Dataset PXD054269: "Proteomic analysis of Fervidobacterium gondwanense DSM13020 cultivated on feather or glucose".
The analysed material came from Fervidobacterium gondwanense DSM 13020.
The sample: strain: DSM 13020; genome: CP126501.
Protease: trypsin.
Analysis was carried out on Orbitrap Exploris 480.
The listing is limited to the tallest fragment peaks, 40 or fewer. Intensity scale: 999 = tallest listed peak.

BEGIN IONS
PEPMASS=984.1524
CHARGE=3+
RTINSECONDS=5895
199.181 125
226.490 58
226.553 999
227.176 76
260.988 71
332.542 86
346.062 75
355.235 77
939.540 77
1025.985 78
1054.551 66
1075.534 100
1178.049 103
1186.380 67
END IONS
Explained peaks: y7+ (939.540) | y17++ (1025.985) | y18++ +V (1075.534) | b2+ +LL (227.176) | b3+ +Q (355.235) | a2+ (199.181)
Candidates:
* LLQQNGFVSMEETASNFDKVFYINR (prob. 90%)
Modified residues: none | Molecular formula: C132H200N34O41S | Calculated monoisotopic mass: 2949.4331 Da | Precursor mass error: +0.8 ppm | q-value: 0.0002 | Taxon: Fervidobacterium gondwanense | Neutral mass: 2949.435 Da | Order not shown by the fragments: Q4-F7, S9-D18, K19-R25